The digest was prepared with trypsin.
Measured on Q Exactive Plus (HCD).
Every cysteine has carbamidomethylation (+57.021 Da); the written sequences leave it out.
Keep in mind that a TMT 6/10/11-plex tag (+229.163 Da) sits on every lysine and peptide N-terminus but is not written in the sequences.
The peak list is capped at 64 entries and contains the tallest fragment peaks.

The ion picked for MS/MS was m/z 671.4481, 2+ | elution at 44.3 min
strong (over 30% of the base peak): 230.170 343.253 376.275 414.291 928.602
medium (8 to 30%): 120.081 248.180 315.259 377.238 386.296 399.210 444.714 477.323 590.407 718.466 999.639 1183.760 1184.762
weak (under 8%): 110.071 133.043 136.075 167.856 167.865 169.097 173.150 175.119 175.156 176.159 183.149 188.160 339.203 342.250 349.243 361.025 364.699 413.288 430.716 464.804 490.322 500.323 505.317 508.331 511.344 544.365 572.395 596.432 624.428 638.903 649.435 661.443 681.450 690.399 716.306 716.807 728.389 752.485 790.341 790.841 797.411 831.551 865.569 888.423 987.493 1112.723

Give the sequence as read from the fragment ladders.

The neutral mass of the precursor (m/z 671.4481, 2+) is 1340.882 Da.

y-ion ladder, read starting at the C-terminus, from H2O plus a proton (19.018):
y1 376.275: +357.257 = K(+229.16)
y2 477.323: +101.048 = T
y3 590.407: +113.084 = L/I
y4 661.443: +71.036 = A
y5 718.466: +57.023 = G
y6 831.551: +113.085 = L/I
y7 928.602: +97.051 = P
y8 999.639: +71.037 = A
Final y -> MH+: 342.25 = L/I with the terminal +229.16

b-ion series, N-terminus onward, starting at 1.007 (a proton):
b1 343.253: +342.246 = L/I with the terminal +229.16
b2 414.291: +71.038 = A
b3 511.344: +97.053 = P
b4 624.428: +113.084 = L/I
b5 681.450: +57.022 = G
b6 752.485: +71.035 = A
b7 865.569: +113.084 = L/I
How far from the last b ion to MH+ minus water? 458.31 = possibly K(+229.16) + T

The sequence assigned to this spectrum is LAPIGALTK, and its computed mass is 1340.880 Da. The ladders do not distinguish L from I.

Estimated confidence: almost certain
Assigned peaks: b2 = 414.29, whole tag = 230.17, y7 = 928.60, b1 = 343.25, y1 = 376.28, y8 = 999.64, a1 = 315.26, y2 = 477.32, y5 = 718.47, a2 = 386.30, y3 = 590.41, b4 = 624.43, y4 = 661.44, b6 = 752.49, y8++ = 500.32, b5 = 681.45, b7 = 865.57, b3 = 511.34, y7++ = 464.80, y6 = 831.55, internal-AP = 169.10, a4 = 596.43, internal-APIG = 339.20, y3-H2O = 572.40